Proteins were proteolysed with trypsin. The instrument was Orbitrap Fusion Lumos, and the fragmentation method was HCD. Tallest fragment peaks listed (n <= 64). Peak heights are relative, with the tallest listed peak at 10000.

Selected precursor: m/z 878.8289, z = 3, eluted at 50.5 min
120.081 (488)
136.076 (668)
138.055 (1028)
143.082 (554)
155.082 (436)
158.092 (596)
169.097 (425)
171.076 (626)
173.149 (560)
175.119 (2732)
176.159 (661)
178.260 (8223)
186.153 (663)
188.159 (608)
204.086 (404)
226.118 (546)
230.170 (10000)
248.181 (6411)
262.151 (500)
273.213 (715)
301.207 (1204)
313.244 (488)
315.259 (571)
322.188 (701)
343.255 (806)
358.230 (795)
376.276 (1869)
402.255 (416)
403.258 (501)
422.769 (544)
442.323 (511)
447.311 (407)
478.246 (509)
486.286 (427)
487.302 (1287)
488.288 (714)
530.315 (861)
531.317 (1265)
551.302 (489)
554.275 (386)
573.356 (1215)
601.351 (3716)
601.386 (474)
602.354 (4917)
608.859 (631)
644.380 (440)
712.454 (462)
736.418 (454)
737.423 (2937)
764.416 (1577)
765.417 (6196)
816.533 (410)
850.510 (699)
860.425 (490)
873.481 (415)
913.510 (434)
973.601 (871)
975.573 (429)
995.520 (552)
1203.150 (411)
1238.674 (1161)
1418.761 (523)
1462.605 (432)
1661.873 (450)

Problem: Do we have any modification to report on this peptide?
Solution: Yes, as follows: a TMT 6/10/11-plex tag on the N-terminus, a TMT 6/10/11-plex tag on K2 and a TMT 6/10/11-plex tag on K11.

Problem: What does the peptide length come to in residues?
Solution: 16 residues long.

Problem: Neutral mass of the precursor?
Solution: That works out to 2633.465 Da: (m/z − 1.00728) × 3.

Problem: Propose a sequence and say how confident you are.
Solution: [TMT6plex]-QK[TMT6plex]EMLQAQMDK[TMT6plex]EAQIR (confident, 99%)

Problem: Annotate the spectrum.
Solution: 158.09: y1-NH3 | 175.12: y1 | 230.17: intact tag | 358.23: b1 | 422.77: b3^2+ | 487.30: y4 | 488.29: b4^2+ | 608.86: b6^2+ | 644.38: b7^2+ | 765.42: b9-NH3^2+ | 816.53: a3 | 973.60: y6 | 975.57: b4 | 1418.76: y10 | 1661.87: b10

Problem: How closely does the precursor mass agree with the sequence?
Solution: The calculated value is m/z 878.8273, and the resulting error is +1.8 ppm.

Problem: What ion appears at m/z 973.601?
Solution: m/z 973.601 corresponds to y6, i.e. the last 6 residues (KEAQIR), charge 1+.